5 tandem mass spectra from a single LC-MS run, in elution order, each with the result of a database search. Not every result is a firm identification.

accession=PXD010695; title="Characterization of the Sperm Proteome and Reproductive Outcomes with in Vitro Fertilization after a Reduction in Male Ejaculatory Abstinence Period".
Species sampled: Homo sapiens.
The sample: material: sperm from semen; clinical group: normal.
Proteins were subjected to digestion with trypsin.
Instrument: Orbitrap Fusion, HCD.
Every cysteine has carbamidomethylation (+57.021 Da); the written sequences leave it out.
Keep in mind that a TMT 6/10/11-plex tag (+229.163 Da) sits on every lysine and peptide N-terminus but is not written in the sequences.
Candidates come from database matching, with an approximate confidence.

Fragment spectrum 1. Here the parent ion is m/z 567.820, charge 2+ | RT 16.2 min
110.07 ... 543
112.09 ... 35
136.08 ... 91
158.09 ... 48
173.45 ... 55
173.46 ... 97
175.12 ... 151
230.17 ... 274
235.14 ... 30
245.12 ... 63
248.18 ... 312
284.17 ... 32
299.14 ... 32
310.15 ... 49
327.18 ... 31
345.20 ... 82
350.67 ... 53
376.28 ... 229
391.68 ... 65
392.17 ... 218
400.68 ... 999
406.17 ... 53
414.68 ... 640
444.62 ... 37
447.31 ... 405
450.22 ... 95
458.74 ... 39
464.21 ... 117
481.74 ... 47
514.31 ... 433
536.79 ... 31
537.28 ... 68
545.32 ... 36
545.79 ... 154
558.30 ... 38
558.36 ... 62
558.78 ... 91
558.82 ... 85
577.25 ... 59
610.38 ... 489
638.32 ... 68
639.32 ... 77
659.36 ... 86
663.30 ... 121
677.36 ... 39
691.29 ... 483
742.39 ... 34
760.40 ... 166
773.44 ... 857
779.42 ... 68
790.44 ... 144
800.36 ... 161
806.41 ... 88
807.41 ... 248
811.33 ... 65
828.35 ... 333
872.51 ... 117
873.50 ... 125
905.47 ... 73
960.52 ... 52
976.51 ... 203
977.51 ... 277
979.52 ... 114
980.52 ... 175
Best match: DLSNTISR, 90%
Modifications: only the fixed ones | Cleavages seen: 7 of 7
Assignments:
110.07 ... 543 (unknown)
112.09 ... 35 (imm. R-NH3)
136.08 ... 91 (unknown)
158.09 ... 48 (y1-NH3+)
173.45 ... 55 (unknown)
173.46 ... 97 (unknown)
175.12 ... 151 (y1+)
230.17 ... 274 (whole tag)
235.14 ... 30 (unknown)
245.12 ... 63 (y2-NH3+)
248.18 ... 312 (unknown)
284.17 ... 32 (unknown)
299.14 ... 32 (unknown)
310.15 ... 49 (unknown)
327.18 ... 31 (unknown)
345.20 ... 82 (b1+)
350.67 ... 53 (unknown)
376.28 ... 229 (unknown)
391.68 ... 65 (unknown)
392.17 ... 218 (unknown)
400.68 ... 999 (unknown)
406.17 ... 53 (unknown)
414.68 ... 640 (unknown)
444.62 ... 37 (unknown)
447.31 ... 405 (unknown)
450.22 ... 95 (unknown)
458.74 ... 39 (unknown)
464.21 ... 117 (unknown)
481.74 ... 47 (unknown)
514.31 ... 433 (unknown)
536.79 ... 31 (unknown)
537.28 ... 68 (unknown)
545.32 ... 36 (b3+)
545.79 ... 154 (unknown)
558.30 ... 38 (unknown)
558.36 ... 62 (unknown)
558.78 ... 91 (unknown)
558.82 ... 85 (p-H2O++)
577.25 ... 59 (unknown)
610.38 ... 489 (unknown)
638.32 ... 68 (unknown)
639.32 ... 77 (unknown)
659.36 ... 86 (b4+)
663.30 ... 121 (unknown)
677.36 ... 39 (y6+)
691.29 ... 483 (unknown)
742.39 ... 34 (b5-H2O+)
760.40 ... 166 (b5+)
773.44 ... 857 (unknown)
779.42 ... 68 (unknown)
790.44 ... 144 (y7+)
800.36 ... 161 (unknown)
806.41 ... 88 (unknown)
807.41 ... 248 (unknown)
811.33 ... 65 (unknown)
828.35 ... 333 (unknown)
872.51 ... 117 (unknown)
873.50 ... 125 (b6+)
905.47 ... 73 (unknown)
960.52 ... 52 (b7+)
976.51 ... 203 (unknown)
977.51 ... 277 (unknown)
979.52 ... 114 (unknown)
980.52 ... 175 (unknown)

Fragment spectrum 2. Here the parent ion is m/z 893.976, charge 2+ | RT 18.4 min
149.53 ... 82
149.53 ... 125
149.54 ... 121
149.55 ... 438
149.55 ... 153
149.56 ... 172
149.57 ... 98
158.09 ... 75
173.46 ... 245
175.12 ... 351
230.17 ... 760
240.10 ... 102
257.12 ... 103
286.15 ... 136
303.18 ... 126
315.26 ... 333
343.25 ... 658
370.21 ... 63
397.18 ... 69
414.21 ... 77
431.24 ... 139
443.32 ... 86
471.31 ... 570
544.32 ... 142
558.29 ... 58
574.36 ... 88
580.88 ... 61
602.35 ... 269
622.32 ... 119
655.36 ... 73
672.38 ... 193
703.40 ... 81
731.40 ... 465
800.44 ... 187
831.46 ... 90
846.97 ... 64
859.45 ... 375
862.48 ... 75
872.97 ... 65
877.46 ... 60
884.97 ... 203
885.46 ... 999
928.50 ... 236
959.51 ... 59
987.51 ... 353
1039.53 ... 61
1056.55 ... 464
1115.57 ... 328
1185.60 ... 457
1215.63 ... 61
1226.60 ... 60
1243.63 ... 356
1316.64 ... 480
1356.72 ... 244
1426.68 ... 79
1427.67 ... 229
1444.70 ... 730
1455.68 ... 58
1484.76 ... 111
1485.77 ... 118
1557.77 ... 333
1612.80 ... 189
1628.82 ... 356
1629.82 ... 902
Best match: LQMEQQQQLQQR, 99%
Modifications: only the fixed ones | Cleavages seen: 11 of 11
Assignments:
149.53 ... 82 (unknown)
149.53 ... 125 (unknown)
149.54 ... 121 (unknown)
149.55 ... 438 (unknown)
149.55 ... 153 (unknown)
149.56 ... 172 (unknown)
149.57 ... 98 (unknown)
158.09 ... 75 (y1-NH3+)
173.46 ... 245 (unknown)
175.12 ... 351 (y1+)
230.17 ... 760 (whole tag)
240.10 ... 102 (unknown)
257.12 ... 103 (int. QQ)
286.15 ... 136 (y2-NH3+)
303.18 ... 126 (y2+)
315.26 ... 333 (a1+)
343.25 ... 658 (b1+)
370.21 ... 63 (int. QQL)
397.18 ... 69 (unknown)
414.21 ... 77 (y3-NH3+)
431.24 ... 139 (y3+)
443.32 ... 86 (a2+)
471.31 ... 570 (b2+)
544.32 ... 142 (y4+)
558.29 ... 58 (unknown)
574.36 ... 88 (a3+)
580.88 ... 61 (unknown)
602.35 ... 269 (b3+)
622.32 ... 119 (unknown)
655.36 ... 73 (y5-NH3+)
672.38 ... 193 (y5+)
703.40 ... 81 (a4+)
731.40 ... 465 (b4+)
800.44 ... 187 (y6+)
831.46 ... 90 (a5+)
846.97 ... 64 (unknown)
859.45 ... 375 (b5+)
862.48 ... 75 (unknown)
872.97 ... 65 (unknown)
877.46 ... 60 (unknown)
884.97 ... 203 (p-H2O++)
885.46 ... 999 (p-NH3++)
928.50 ... 236 (y7+)
959.51 ... 59 (a6+)
987.51 ... 353 (b6+)
1039.53 ... 61 (y8-NH3+)
1056.55 ... 464 (y8+)
1115.57 ... 328 (b7+)
1185.60 ... 457 (y9+)
1215.63 ... 61 (a8+)
1226.60 ... 60 (b8-NH3+)
1243.63 ... 356 (b8+)
1316.64 ... 480 (y10+)
1356.72 ... 244 (b9+)
1426.68 ... 79 (y11-H2O+)
1427.67 ... 229 (y11-NH3+)
1444.70 ... 730 (y11+)
1455.68 ... 58 (unknown)
1484.76 ... 111 (b10+)
1485.77 ... 118 (b10+ M+1)
1557.77 ... 333 (unknown)
1612.80 ... 189 (unknown)
1628.82 ... 356 (unknown)
1629.82 ... 902 (unknown)

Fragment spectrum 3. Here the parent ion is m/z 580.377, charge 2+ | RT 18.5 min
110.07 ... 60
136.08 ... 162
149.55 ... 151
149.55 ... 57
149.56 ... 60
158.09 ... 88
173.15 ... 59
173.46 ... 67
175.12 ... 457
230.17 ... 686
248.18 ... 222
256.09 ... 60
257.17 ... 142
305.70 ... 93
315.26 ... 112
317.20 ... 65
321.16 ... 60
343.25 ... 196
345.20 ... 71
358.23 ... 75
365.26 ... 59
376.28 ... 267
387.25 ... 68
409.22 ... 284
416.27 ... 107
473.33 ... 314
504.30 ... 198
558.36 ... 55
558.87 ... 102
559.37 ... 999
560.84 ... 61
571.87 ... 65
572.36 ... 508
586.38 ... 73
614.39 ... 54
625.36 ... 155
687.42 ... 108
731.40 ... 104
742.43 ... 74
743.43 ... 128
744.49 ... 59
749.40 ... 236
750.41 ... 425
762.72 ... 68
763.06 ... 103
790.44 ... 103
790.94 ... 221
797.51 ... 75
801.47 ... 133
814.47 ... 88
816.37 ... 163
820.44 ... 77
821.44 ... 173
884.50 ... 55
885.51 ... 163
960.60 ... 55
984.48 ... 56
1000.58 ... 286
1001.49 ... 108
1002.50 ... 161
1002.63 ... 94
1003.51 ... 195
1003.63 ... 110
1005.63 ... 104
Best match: SVGLTPK, 90%
Modifications: only the fixed ones | Cleavages seen: 5 of 6
Assignments:
110.07 ... 60 (unknown)
136.08 ... 162 (unknown)
149.55 ... 151 (unknown)
149.55 ... 57 (unknown)
149.56 ... 60 (unknown)
158.09 ... 88 (unknown)
173.15 ... 59 (unknown)
173.46 ... 67 (unknown)
175.12 ... 457 (unknown)
230.17 ... 686 (whole tag)
248.18 ... 222 (unknown)
256.09 ... 60 (unknown)
257.17 ... 142 (unknown)
305.70 ... 93 (unknown)
315.26 ... 112 (unknown)
317.20 ... 65 (b1+)
321.16 ... 60 (unknown)
343.25 ... 196 (unknown)
345.20 ... 71 (unknown)
358.23 ... 75 (unknown)
365.26 ... 59 (unknown)
376.28 ... 267 (y1+)
387.25 ... 68 (unknown)
409.22 ... 284 (unknown)
416.27 ... 107 (b2+)
473.33 ... 314 (y2+)
504.30 ... 198 (unknown)
558.36 ... 55 (unknown)
558.87 ... 102 (unknown)
559.37 ... 999 (unknown)
560.84 ... 61 (unknown)
571.87 ... 65 (unknown)
572.36 ... 508 (unknown)
586.38 ... 73 (b4+)
614.39 ... 54 (unknown)
625.36 ... 155 (unknown)
687.42 ... 108 (b5+)
731.40 ... 104 (unknown)
742.43 ... 74 (unknown)
743.43 ... 128 (unknown)
744.49 ... 59 (unknown)
749.40 ... 236 (unknown)
750.41 ... 425 (unknown)
762.72 ... 68 (unknown)
763.06 ... 103 (unknown)
790.44 ... 103 (unknown)
790.94 ... 221 (unknown)
797.51 ... 75 (unknown)
801.47 ... 133 (unknown)
814.47 ... 88 (unknown)
816.37 ... 163 (unknown)
820.44 ... 77 (unknown)
821.44 ... 173 (unknown)
884.50 ... 55 (unknown)
885.51 ... 163 (unknown)
960.60 ... 55 (unknown)
984.48 ... 56 (unknown)
1000.58 ... 286 (unknown)
1001.49 ... 108 (unknown)
1002.50 ... 161 (unknown)
1002.63 ... 94 (unknown)
1003.51 ... 195 (unknown)
1003.63 ... 110 (unknown)
1005.63 ... 104 (unknown)

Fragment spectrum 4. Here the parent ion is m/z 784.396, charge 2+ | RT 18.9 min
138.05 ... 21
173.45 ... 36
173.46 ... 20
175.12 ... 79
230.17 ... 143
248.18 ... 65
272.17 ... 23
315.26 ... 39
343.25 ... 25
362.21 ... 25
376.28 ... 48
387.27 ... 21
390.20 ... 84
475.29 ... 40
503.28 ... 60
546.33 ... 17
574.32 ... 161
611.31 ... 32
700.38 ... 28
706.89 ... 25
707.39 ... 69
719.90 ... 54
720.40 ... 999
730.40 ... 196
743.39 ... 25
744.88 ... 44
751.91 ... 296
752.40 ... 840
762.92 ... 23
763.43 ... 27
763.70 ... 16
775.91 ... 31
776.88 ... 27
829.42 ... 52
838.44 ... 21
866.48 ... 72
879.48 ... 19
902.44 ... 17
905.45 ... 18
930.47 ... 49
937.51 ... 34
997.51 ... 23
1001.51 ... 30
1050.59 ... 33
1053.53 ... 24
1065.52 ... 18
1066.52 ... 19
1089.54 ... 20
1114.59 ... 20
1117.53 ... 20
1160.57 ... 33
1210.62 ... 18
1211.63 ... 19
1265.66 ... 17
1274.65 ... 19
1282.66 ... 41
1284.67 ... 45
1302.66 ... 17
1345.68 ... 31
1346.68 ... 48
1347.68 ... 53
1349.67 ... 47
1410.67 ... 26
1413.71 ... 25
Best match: CLAPM(+15.99)M(+15.99)SEVIR, 90%
Modifications: oxidation on M5 and oxidation on M6 | Cleavages seen: 5 of 10
Assignments:
138.05 ... 21 (unknown)
173.45 ... 36 (unknown)
173.46 ... 20 (unknown)
175.12 ... 79 (y1+)
230.17 ... 143 (whole tag)
248.18 ... 65 (unknown)
272.17 ... 23 (unknown)
315.26 ... 39 (unknown)
343.25 ... 25 (unknown)
362.21 ... 25 (a1+)
376.28 ... 48 (unknown)
387.27 ... 21 (y3+)
390.20 ... 84 (b1+)
475.29 ... 40 (a2+)
503.28 ... 60 (b2+)
546.33 ... 17 (a3+)
574.32 ... 161 (b3+)
611.31 ... 32 (unknown)
700.38 ... 28 (unknown)
706.89 ... 25 (unknown)
707.39 ... 69 (unknown)
719.90 ... 54 (unknown)
720.40 ... 999 (unknown)
730.40 ... 196 (unknown)
743.39 ... 25 (unknown)
744.88 ... 44 (unknown)
751.91 ... 296 (unknown)
752.40 ... 840 (p-CH4SO++)
762.92 ... 23 (unknown)
763.43 ... 27 (unknown)
763.70 ... 16 (unknown)
775.91 ... 31 (unknown)
776.88 ... 27 (unknown)
829.42 ... 52 (unknown)
838.44 ... 21 (unknown)
866.48 ... 72 (unknown)
879.48 ... 19 (unknown)
902.44 ... 17 (unknown)
905.45 ... 18 (unknown)
930.47 ... 49 (y8-CH4SO+)
937.51 ... 34 (unknown)
997.51 ... 23 (unknown)
1001.51 ... 30 (y9-CH4SO+)
1050.59 ... 33 (unknown)
1053.53 ... 24 (unknown)
1065.52 ... 18 (unknown)
1066.52 ... 19 (unknown)
1089.54 ... 20 (unknown)
1114.59 ... 20 (y10-CH4SO+)
1117.53 ... 20 (b8-CH4SO+)
1160.57 ... 33 (y10-H2O+)
1210.62 ... 18 (unknown)
1211.63 ... 19 (unknown)
1265.66 ... 17 (unknown)
1274.65 ... 19 (unknown)
1282.66 ... 41 (unknown)
1284.67 ... 45 (unknown)
1302.66 ... 17 (unknown)
1345.68 ... 31 (unknown)
1346.68 ... 48 (unknown)
1347.68 ... 53 (unknown)
1349.67 ... 47 (unknown)
1410.67 ... 26 (unknown)
1413.71 ... 25 (unknown)

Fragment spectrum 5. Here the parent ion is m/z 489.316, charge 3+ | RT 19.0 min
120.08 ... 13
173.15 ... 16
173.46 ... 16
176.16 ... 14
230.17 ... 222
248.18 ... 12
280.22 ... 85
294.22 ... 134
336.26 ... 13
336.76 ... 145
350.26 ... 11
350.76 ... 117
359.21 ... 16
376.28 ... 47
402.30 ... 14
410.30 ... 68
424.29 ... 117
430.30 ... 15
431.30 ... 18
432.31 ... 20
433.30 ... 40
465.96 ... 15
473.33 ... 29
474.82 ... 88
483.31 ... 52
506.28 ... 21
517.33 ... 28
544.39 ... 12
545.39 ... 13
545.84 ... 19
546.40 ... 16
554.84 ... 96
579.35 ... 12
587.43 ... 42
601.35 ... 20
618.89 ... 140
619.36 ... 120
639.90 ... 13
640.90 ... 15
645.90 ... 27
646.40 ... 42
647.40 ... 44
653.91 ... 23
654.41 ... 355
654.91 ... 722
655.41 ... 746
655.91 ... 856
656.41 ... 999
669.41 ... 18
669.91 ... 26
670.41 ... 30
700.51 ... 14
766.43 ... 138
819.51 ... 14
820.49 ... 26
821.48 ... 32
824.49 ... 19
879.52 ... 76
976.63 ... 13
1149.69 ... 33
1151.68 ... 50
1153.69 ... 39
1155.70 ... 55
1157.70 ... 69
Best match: KLFEGGK, 65%; alternatively KIFEGGK, 35%
The I/L forms fit the peaks equally well.
Assignments for the first candidate:
120.08 ... 13 (imm. F)
173.15 ... 16 (unknown)
173.46 ... 16 (unknown)
176.16 ... 14 (unknown)
230.17 ... 222 (whole tag)
248.18 ... 12 (unknown)
280.22 ... 85 (unknown)
294.22 ... 134 (b1++)
336.26 ... 13 (unknown)
336.76 ... 145 (unknown)
350.26 ... 11 (unknown)
350.76 ... 117 (b2++)
359.21 ... 16 (unknown)
376.28 ... 47 (y1+)
402.30 ... 14 (unknown)
410.30 ... 68 (unknown)
424.29 ... 117 (b3++)
430.30 ... 15 (unknown)
431.30 ... 18 (unknown)
432.31 ... 20 (unknown)
433.30 ... 40 (y2+)
465.96 ... 15 (unknown)
473.33 ... 29 (unknown)
474.82 ... 88 (unknown)
483.31 ... 52 (p-H2O+++)
506.28 ... 21 (unknown)
517.33 ... 28 (b5++)
544.39 ... 12 (unknown)
545.39 ... 13 (unknown)
545.84 ... 19 (b6++)
546.40 ... 16 (unknown)
554.84 ... 96 (unknown)
579.35 ... 12 (unknown)
587.43 ... 42 (b1+)
601.35 ... 20 (y4-H2O+)
618.89 ... 140 (unknown)
619.36 ... 120 (y4+)
639.90 ... 13 (unknown)
640.90 ... 15 (unknown)
645.90 ... 27 (unknown)
646.40 ... 42 (unknown)
647.40 ... 44 (unknown)
653.91 ... 23 (unknown)
654.41 ... 355 (unknown)
654.91 ... 722 (unknown)
655.41 ... 746 (unknown)
655.91 ... 856 (unknown)
656.41 ... 999 (unknown)
669.41 ... 18 (unknown)
669.91 ... 26 (unknown)
670.41 ... 30 (unknown)
700.51 ... 14 (b2+)
766.43 ... 138 (y5+)
819.51 ... 14 (unknown)
820.49 ... 26 (unknown)
821.48 ... 32 (unknown)
824.49 ... 19 (unknown)
879.52 ... 76 (y6+)
976.63 ... 13 (b4+)
1149.69 ... 33 (unknown)
1151.68 ... 50 (unknown)
1153.69 ... 39 (unknown)
1155.70 ... 55 (unknown)
1157.70 ... 69 (unknown)